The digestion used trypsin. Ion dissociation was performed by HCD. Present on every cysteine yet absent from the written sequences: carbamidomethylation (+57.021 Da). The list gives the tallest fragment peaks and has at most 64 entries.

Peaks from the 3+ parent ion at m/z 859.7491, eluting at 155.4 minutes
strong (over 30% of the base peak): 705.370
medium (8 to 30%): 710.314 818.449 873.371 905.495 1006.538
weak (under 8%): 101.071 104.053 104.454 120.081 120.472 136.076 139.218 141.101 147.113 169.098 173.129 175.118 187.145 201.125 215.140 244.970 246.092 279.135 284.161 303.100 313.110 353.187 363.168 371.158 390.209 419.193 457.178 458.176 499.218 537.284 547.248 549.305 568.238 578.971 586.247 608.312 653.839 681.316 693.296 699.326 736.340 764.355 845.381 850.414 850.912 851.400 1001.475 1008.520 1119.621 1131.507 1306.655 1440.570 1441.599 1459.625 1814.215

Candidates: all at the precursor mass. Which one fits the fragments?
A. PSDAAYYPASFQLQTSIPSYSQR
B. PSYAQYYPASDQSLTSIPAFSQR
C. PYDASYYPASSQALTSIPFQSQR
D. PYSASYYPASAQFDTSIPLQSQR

PSYAQYYPASDQSLTSIPAFSQR, candidate B. The b and y ions that match come to 3 for A, 14 for B, 2 for C and 3 for D.

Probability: 99%
Peak annotations: 101.07 (imm(Q)) | 120.08 (imm(F)) | 136.08 (imm(Y)) | 141.10 (int. PA-CO) | 169.10 (int. PA) | 173.13 (int. SL-CO) | 175.12 (y1) | 187.15 (int. LT-CO) | 201.13 (int. SL) | 215.14 (int. LT) | 353.19 (y6^2) | 363.17 (int. YAQ) | 371.16 (int. PASD) | 390.21 (y3) | 419.19 (b4) | 499.22 (int. PASDQ) | 537.28 (y4) | 547.25 (b5) | 586.25 (int. PASDQS) | 608.31 (y5) | 693.30 (b6-NH3) | 705.37 (y6) | 710.31 (b6) | 818.45 (y7) | 845.38 (a7) | 873.37 (b7) | 905.50 (y8) | 1006.54 (y9) | 1119.62 (y10) | 1441.60 (b13-NH3)